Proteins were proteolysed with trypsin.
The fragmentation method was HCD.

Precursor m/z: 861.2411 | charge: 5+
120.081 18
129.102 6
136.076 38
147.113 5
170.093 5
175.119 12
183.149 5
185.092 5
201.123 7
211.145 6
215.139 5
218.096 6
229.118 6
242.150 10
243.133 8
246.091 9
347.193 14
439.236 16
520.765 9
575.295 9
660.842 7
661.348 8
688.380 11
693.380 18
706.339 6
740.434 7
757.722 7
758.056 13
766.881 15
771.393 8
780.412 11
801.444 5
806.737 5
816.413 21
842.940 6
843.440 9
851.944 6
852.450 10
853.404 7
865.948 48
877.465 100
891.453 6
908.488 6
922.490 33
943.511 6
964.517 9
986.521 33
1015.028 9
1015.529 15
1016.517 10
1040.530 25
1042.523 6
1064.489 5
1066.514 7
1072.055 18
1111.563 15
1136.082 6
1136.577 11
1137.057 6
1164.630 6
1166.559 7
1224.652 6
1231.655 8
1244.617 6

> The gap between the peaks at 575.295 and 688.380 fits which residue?
The peaks are 113.085 apart, matching leucine or isoleucine (L/I) with residue mass 113.084.

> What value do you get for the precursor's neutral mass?
By the relation M = (m/z − 1.00728) × 5, M is 4301.169 Da.

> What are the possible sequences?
{"RGDVFIPYESRPDVVLQGNQM(ox)SIAFLELAYPSPGQVHR": "99%"}

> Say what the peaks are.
{"imm. F": 120.081, "imm. Y": 136.076, "y1": 175.119, "int. IP-CO": 183.149, "int. PS": 185.092, "int. SI": 201.123, "int. IP": 211.145, "int. LE-CO": 215.139, "int. LQ": 242.150, "int. LE": 243.133, "y6 2+": 347.193, "y8 2+": 439.236, "y9 2+": 520.765, "b5": 575.295, "b11 2+": 660.842, "b11 2+ isotope": 661.348, "b6": 688.380, "y6": 693.380, "b20 3+": 757.722, "b20 3+ isotope": 758.056, "b13 2+": 766.881, "y7": 780.412, "b21 3+": 806.737, "b14 2+": 816.413, "y15 2+": 842.940, "y15 2+ isotope": 843.440, "b15 2+": 865.948, "y8": 877.465, "b16 2+": 922.490, "b17 2+": 986.521, "b18 2+": 1015.028, "b18 2+ isotope": 1015.529, "y18 2+": 1016.517, "y9": 1040.530, "b19 2+": 1072.055, "y10": 1111.563, "b20 2+": 1136.082, "b20 2+ isotope": 1136.577, "y11": 1224.652}

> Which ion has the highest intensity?
The peak at m/z 877.465 belongs to y8, i.e. the last 8 residues (PSPGQVHR), charge 1+.

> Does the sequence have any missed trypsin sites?
Count: 1. Location: after R1.

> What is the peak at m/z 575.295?
The ion b5 gives the peak at m/z 575.295; it corresponds to the first 5 residues (RGDVF), charge 1+.